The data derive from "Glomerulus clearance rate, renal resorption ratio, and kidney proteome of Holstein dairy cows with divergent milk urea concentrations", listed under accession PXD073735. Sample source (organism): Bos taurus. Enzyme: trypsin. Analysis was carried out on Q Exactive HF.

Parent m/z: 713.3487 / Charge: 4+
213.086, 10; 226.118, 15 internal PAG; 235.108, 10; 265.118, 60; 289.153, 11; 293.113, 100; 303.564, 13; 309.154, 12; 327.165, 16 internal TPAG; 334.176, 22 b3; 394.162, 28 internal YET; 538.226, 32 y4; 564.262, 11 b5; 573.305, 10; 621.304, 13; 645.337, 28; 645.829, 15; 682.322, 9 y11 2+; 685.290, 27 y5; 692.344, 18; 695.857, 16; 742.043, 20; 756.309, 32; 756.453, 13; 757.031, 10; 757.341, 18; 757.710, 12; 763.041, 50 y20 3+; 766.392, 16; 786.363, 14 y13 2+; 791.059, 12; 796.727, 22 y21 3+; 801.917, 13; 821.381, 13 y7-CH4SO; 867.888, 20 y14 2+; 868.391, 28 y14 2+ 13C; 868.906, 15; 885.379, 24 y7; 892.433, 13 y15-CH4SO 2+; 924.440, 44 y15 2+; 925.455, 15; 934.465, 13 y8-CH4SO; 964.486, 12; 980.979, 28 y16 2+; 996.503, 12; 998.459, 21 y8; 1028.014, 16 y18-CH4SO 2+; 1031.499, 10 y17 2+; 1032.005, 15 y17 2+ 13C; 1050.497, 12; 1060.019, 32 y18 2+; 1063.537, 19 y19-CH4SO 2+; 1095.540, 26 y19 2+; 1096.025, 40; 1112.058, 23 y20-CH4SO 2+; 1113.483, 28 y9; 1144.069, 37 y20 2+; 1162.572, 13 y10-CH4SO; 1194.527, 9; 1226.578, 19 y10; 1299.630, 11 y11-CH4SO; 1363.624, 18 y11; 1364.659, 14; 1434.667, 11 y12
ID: GIYETPAGTILYHAHLDIEAFTM(ox)DR (prob. 0.99)
Monoisotopic mass: 2849.3694 Da | Intensity explained: 55% | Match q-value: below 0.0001 | From protein: Argininosuccinate synthase (ASS1, P14568) | Position in protein: 280-304 | Organism: Bos taurus | Order not fixed by the main ion series: G1-Y3, E19-A20, T22-R25